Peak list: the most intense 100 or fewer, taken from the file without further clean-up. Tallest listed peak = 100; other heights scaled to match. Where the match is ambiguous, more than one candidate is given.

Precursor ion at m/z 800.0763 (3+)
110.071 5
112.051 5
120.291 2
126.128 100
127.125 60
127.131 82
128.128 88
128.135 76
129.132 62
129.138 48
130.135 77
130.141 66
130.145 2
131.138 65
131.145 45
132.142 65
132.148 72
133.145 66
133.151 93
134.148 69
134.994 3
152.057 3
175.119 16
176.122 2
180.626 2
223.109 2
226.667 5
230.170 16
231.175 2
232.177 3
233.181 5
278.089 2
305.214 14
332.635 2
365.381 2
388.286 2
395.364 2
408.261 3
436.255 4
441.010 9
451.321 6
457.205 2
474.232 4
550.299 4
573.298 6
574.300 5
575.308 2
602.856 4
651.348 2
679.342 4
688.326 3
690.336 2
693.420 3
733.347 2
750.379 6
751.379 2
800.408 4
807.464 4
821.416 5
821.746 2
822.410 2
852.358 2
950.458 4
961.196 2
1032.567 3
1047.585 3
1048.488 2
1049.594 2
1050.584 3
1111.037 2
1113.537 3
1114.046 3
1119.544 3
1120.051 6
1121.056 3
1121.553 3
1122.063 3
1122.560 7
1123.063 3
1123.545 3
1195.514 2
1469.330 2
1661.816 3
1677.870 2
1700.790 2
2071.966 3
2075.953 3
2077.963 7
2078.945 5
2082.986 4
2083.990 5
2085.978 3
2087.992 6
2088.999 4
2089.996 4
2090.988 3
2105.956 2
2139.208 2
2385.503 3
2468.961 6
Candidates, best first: {"(tmtpro)-MNEAAEEDRQLNNQK(tmtpro)": "firm, 99%"}
Modified residues: a TMTpro tag on the N-terminus and a TMTpro tag on K15; Formula: C86[13C]14H166N26[15N]4O35S; Precursor mass error: -5.5 ppm; Matched intensity: 83%; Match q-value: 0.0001; Protein's organism: Homo sapiens; Precursor neutral mass: 2397.207 Da; Residues whose order the peaks leave open: E7-D8, R9-L11, N13-Q14
Peak labels:
reporter: 126.128
reporter: 127.125
reporter: 127.131
reporter: 128.128
reporter: 128.135
reporter: 129.132
reporter: 129.138
reporter: 130.135
reporter: 130.141
reporter: 130.145
reporter: 131.138
reporter: 131.145
reporter: 132.142
reporter: 132.148
reporter: 133.145
reporter: 133.151
reporter: 134.148
cleaved tag: 305.214
a1: 408.261
b1: 436.255
y1: 451.321
b2: 550.299
y7++: 602.856
a3: 651.348
b3: 679.342
y3: 693.420
b4-NH3: 733.347
b4: 750.379
b4 isotope: 751.379
y4: 807.464
b5: 821.416
b6: 950.458

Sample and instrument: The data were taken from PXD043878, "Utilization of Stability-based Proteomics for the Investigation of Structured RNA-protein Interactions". Species sampled: Homo sapiens. The enzyme used for digestion was trypsin. Mass spectrometer: Orbitrap Exploris 480. Fragmentation method: HCD.